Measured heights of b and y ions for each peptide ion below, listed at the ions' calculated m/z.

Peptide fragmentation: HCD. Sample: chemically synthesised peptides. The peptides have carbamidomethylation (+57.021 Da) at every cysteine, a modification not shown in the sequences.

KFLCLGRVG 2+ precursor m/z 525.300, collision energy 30
175.108 [19] "y2"
276.171 [202] "b2"
331.176 [21] "y6++"
387.718 [26] "y7++"
388.230 [232] "y4"
389.255 [134] "b3"
438.250 [110] "b7++"
461.252 [22] "y8++"
487.784 [61] "b8++"
501.314 [254] "y5"
549.285 [36] "b4"
661.345 [617] "y6"
719.391 [6] "b6"
774.429 [1000] "y7"
875.492 [4] "b7"
921.497 [827] "y8"

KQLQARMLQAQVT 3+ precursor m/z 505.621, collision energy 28
120.066 [1000] "y1"
219.134 [90] "y2"
485.287 [79] "b8++"
549.316 [259] "b9++"
584.835 [270] "b10++"
648.864 [663] "b11++"
698.398 [208] "b12++"
969.566 [34] "b8"

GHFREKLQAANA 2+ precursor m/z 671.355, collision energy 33
195.088 [628] "b2"
204.098 [306] "y2"
342.156 [97] "b3"
434.743 [101] "b7++"
498.257 [116] "b4"
498.772 [249] "b8++"
534.291 [720] "b9++"
569.809 [1000] "b10++"
626.831 [514] "b11++"
755.395 [210] "b6"
868.479 [380] "b7"
996.537 [344] "b8"
1067.574 [155] "b9"
1138.612 [180] "b10"

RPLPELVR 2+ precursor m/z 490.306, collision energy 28
175.119 [690] "y1"
254.161 [39] "b2"
353.716 [40] "b6++"
367.245 [36] "b3"
387.271 [334] "y3"
412.255 [57] "y7++"
593.341 [415] "b5"
613.367 [185] "y5"
706.425 [314] "b6"
726.451 [110] "y6"
805.493 [571] "b7"
823.504 [1000] "y7"

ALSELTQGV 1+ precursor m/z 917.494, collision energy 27
118.086 [33] "y1"
185.128 [116] "b2"
272.160 [104] "b3"
303.166 [428] "y3"
401.203 [1000] "b4"
404.214 [912] "y4"
514.287 [899] "b5"
517.298 [382] "y5"
615.335 [938] "b6"
646.341 [112] "y6"
733.373 [208] "y7"
743.393 [736] "b7"
800.415 [509] "b8"
846.457 [21] "y8"

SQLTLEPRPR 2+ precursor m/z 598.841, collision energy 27
175.119 [48] "y1"
216.098 [469] "b2"
272.172 [143] "y2"
327.688 [19] "y5++"
329.182 [146] "b3"
384.230 [39] "y6++"
430.230 [105] "b4"
434.754 [82] "y7++"
491.296 [172] "y8++"
525.326 [1000] "y4"
543.314 [57] "b5"
555.325 [51] "y9++"
654.368 [228] "y5"
672.356 [189] "b6"
767.452 [86] "y6"
868.500 [157] "y7"
925.510 [81] "b8"
981.584 [111] "y8"
1022.563 [18] "b9"

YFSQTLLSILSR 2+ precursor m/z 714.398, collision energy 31
175.119 [51] "y1"
262.151 [98] "y2"
311.139 [324] "b2"
375.235 [138] "y3"
398.171 [76] "b3"
488.319 [107] "y4"
515.816 [4] "y9++"
526.230 [17] "b4"
575.351 [499] "y5"
627.277 [39] "b5"
632.867 [5] "y11++"
688.435 [563] "y6"
740.361 [20] "b6"
801.519 [441] "y7"
853.445 [11] "b7"
902.567 [658] "y8"
1030.625 [200] "y9"
1117.658 [1000] "y10"
1264.726 [56] "y11"

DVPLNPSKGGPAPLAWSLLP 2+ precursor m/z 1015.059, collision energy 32
116.071 [719] "y1"
215.103 [360] "b2"
229.155 [1000] "y2"
312.155 [957] "b3"
425.239 [466] "b4"
539.282 [958] "b5"
567.301 [215] "b12++"
615.828 [194] "b13++"
636.335 [247] "b6"
672.370 [422] "b14++"
707.888 [931] "b15++"
745.922 [116] "y15++"
800.928 [256] "b16++"
844.444 [310] "b17++"
851.462 [137] "b8"
908.484 [156] "b9"
965.505 [255] "b10"
1062.558 [339] "b11"
1133.595 [754] "b12"
1343.732 [154] "b14"
1414.769 [261] "b15"
1490.837 [56] "y15"

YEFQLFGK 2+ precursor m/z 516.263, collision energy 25
147.113 [44] "y1"
204.134 [94] "y2"
293.113 [527] "b2"
351.203 [105] "y3"
370.211 [43] "y6++"
440.182 [20] "b3"
464.287 [110] "y4"
592.345 [102] "y5"
681.324 [23] "b5"
739.414 [1000] "y6"
868.456 [237] "y7"

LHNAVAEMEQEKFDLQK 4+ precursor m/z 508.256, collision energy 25
147.113 [44] "y1"
218.619 [11] "b4++"
251.150 [70] "b2"
268.153 [64] "b5++"
275.171 [9] "y2"
303.672 [13] "b6++"
365.193 [62] "b3"
388.255 [42] "y3"
432.548 [32] "y10+++"
436.230 [540] "b4"
503.282 [36] "y4"
518.277 [36] "y8++"
535.299 [254] "b5"
582.798 [181] "y9++"
606.336 [104] "b6"
648.319 [575] "y10++"
650.351 [36] "y5"
712.840 [445] "y11++"
735.378 [77] "b7"
748.359 [1000] "y12++"
778.446 [28] "y6"

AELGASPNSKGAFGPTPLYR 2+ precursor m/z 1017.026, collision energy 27
175.119 [225] "y1"
201.087 [145] "b2"
314.171 [49] "b3"
338.182 [94] "y2"
371.193 [93] "b4"
442.230 [133] "b5"
529.262 [230] "b6"
548.319 [275] "y4"
740.357 [54] "b8"
746.420 [200] "y6"
752.899 [847] "y14++"
796.415 [564] "y15++"
803.441 [470] "y7"
827.389 [92] "b9"
831.934 [137] "y16++"
860.444 [505] "y17++"
916.986 [1000] "y18++"
950.509 [306] "y8"
955.484 [145] "b10"
981.508 [65] "y19++"
1012.506 [63] "b11"
1021.547 [145] "y9"
1078.568 [734] "y10"
1083.543 [182] "b12"
1206.663 [164] "y11"
1230.611 [169] "b13"
1287.633 [49] "b14"
1293.695 [170] "y12"
1407.738 [54] "y13"
1485.733 [105] "b16"
1504.791 [717] "y14"
1591.823 [214] "y15"
1662.860 [36] "y16"
1719.881 [47] "y17"
1858.933 [50] "b19"